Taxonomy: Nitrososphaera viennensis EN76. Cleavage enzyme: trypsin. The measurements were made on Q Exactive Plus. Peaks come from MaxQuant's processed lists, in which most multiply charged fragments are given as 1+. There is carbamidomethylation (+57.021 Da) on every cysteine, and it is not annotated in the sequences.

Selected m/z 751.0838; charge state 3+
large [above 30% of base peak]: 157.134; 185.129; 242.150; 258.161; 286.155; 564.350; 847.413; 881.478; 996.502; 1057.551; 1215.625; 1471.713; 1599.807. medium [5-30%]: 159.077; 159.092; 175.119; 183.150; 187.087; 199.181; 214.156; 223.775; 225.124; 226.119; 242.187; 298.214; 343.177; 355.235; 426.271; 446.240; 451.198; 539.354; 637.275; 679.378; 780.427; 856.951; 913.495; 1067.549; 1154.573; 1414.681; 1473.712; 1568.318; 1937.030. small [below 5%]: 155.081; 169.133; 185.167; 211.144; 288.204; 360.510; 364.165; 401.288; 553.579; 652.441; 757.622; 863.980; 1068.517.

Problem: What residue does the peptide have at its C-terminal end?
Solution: Arginine (R).

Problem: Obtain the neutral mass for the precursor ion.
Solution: With 1.00728 as the proton mass, (m/z − 1.00728) × 3 = 2250.230 Da.

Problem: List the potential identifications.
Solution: ALLQIIKGPYSADTTDYLLR
Confidence: almost certain

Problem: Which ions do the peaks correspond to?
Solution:
175.119: y1
288.204: y2
401.288: y3
564.350: y4
679.378: y5
780.427: y6
881.478: y7
996.502: y8
1067.549: y9
1154.573: y10
1414.681: y12
1471.713: y13
1599.807: y14
856.951: y15^2
913.495: y16^2
185.129: b2
298.214: b3
426.271: b4
539.354: b5
652.441: b6
157.134: a2
155.081: int. GP
159.077: int. SA
214.156: int. LQ-CO
242.150: int. LQ
242.187: int. IK
355.235: int. LLQ
446.240: int. KGPY

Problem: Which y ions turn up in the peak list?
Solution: y1, y2, y3, y4, y5, y6, y7, y8, y9, y10, y12, y13, y14, y15 and y16.

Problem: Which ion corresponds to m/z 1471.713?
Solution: m/z 1471.713 is labelled y13, which refers to the last 13 residues (GPYSADTTDYLLR), charge 1+.

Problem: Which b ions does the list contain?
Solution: b2, b3, b4, b5 and b6.